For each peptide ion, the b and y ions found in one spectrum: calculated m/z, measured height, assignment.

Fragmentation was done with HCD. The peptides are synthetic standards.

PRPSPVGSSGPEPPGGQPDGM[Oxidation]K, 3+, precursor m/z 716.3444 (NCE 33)
(500.232 10000) y10^2
(1148.569 4282) b12
(999.456 3455) y10
(922.474 3162) b10
(902.404 2729) y9
(451.705 1853) y9^2
(563.249 1398) y5
(254.161 1364) b2
(865.453 1172) b9
(147.113 1101) y1
(351.170 1003) y3
(574.788 955) b12^2
(623.315 805) b13^2
(634.367 759) b6
(691.389 739) b7
(685.306 715) y14^2
(778.421 704) b8
(461.741 528) b10^2
(510.267 493) b11^2
(805.351 475) y8
(389.714 314) b8^2

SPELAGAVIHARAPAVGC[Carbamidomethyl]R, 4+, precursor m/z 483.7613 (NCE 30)
(547.785 10000) y10^2
(753.410 6094) y15^2
(604.327 6055) y11^2
(479.256 6045) y9^2
(717.891 5444) y14^2
(502.609 4929) y15^3
(478.930 3079) y14^3
(653.862 2817) y12^2
(185.092 2415) b2
(540.303 2085) y16^3
(365.526 1901) y10^3
(314.135 1870) b3
(403.221 1376) y11^3
(436.244 1235) y12^3
(459.923 1103) y13^3
(689.380 1002) y13^2
(626.314 753) b7
(809.952 738) y16^2
(659.329 703) y6
(427.219 687) b4
(175.119 655) y1
(392.171 494) y3
(583.318 489) y17^3
(615.669 489) y18^3
(725.383 484) b8
(443.737 435) y8^2
(491.239 393) y4
(730.366 378) y7
(296.161 367) y8^3
(555.277 311) b6
(498.256 301) b5
(330.168 258) y6^2
(488.267 248) b10^2

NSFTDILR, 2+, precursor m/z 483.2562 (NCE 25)
(617.362 10000) y5
(764.430 8818) y6
(202.082 3379) b2
(516.314 2939) y4
(349.151 1776) b3
(401.287 1373) y3
(851.462 1256) y7
(288.203 867) y2
(175.119 640) y1
(382.719 500) y6^2
(426.235 255) y7^2
(450.198 249) b4
(309.184 210) y5^2
(565.225 41) b5

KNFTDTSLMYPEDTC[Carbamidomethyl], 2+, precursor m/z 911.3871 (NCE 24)
(621.218 10000) y5
(1201.556 5103) b10
(784.282 2908) y6
(1038.492 2277) b9
(179.048 1172) y1
(280.096 1096) y2
(907.452 803) b8
(395.123 556) y3
(915.322 379) y7
(822.367 365) b14^2
(1427.651 347) b12
(1542.678 326) b13
(606.288 276) b5
(707.336 258) b6
(794.368 257) b7
(1643.726 188) b14
(491.261 120) b4
(524.166 114) y4
(1028.406 106) y8
(390.214 87) b3
(1115.438 85) y9
(771.843 78) b13^2
(1298.609 65) b11
(601.282 55) b10^2
(243.145 48) b2
(649.808 47) b11^2
(1216.486 44) y10
(519.750 43) b9^2
(714.329 23) b12^2
(1432.561 16) y12
(454.230 12) b8^2